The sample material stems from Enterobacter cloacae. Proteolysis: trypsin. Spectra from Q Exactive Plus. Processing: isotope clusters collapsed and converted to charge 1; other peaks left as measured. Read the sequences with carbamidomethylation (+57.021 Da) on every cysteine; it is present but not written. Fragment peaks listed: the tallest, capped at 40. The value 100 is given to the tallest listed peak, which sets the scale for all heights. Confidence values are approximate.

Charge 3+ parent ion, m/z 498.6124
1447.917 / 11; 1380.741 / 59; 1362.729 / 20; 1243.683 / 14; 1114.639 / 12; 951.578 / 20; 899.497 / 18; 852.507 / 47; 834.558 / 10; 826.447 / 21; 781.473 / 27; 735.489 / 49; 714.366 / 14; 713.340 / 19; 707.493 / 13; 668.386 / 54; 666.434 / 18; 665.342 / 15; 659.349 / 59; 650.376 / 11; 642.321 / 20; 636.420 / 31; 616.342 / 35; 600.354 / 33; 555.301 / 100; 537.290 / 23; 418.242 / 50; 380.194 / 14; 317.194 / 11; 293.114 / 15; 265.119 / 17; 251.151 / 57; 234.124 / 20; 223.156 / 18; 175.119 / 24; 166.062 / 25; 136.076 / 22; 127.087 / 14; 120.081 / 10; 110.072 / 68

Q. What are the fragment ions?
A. y1 +R at 175.119 | y3 +AA at 317.194 | y4 +T at 418.242 | y5 +H at 555.301 | y6 +L at 668.386 | y7 +I at 781.473 | y8 +A at 852.507 | y9 +V at 951.578 | y10 +Y at 1114.639 | y11 +E at 1243.683 | y12 +H at 1380.741 | b2 +LH at 251.151 | b3 +E at 380.194 | b5 +YV at 642.321 | b7 +AI at 826.447 | y5-H2O at 537.290 | y6-H2O at 650.376 | y12-H2O at 1362.729 | a2 at 223.156 | internal EY-CO at 265.119 | internal EY at 293.114 | immonium H at 110.072 | immonium Y at 136.076

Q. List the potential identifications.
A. LHEYVAILHTAAR
Conf.: 99%

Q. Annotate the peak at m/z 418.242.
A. The identity of the m/z 418.242 peak is y4: the last 4 residues (TAAR), charge 1+.

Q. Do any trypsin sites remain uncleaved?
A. The peptide contains none.

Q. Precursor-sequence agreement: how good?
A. The m/z calculates to 498.6123, so the error is +0.2 ppm.

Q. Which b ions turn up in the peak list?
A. b2, b3, b5 and b7.